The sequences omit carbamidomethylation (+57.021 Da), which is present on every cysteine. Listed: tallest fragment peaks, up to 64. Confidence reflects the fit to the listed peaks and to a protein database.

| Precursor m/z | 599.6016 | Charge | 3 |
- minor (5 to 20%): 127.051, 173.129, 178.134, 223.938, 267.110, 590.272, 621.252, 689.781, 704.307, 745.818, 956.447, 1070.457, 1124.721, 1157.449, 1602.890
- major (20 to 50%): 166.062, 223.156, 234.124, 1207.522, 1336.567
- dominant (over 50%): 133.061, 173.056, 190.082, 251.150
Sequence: LHGNRFDDDHEATVGN
Reliability: 0.90
PTMs: none | Error: -2.5 ppm | Matched intensity: 74% | Cleavages seen: 7 of 15 | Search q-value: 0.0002 | Observed mass: 1795.783 Da | Order taken from the database: L1-H2, G3-D9, T13-V14
Fragment matches:
m/z 133.061: y1
m/z 190.082: y2
m/z 251.150: b2
m/z 1070.457: b9
m/z 1207.522: b10
m/z 1336.567: b11
m/z 704.307: b12^2
m/z 173.056: y2-NH3
m/z 745.818: b13-H2O^2
m/z 223.156: a2
m/z 267.110: int HE

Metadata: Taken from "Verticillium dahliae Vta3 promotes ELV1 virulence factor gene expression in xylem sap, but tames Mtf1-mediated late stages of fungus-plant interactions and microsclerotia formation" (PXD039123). Sample: Verticillium dahliae JR2. Experimental condition: strain: JR2; material: mycelium; medium: potato dextrose medium; time: 5 days growth; extract: GFP-Trap pull-down eluate. Peptides were generated by digestion with trypsin. The peptides were measured on Q Exactive HF. Peaks come from MaxQuant's processed lists, in which most multiply charged fragments are given as 1+.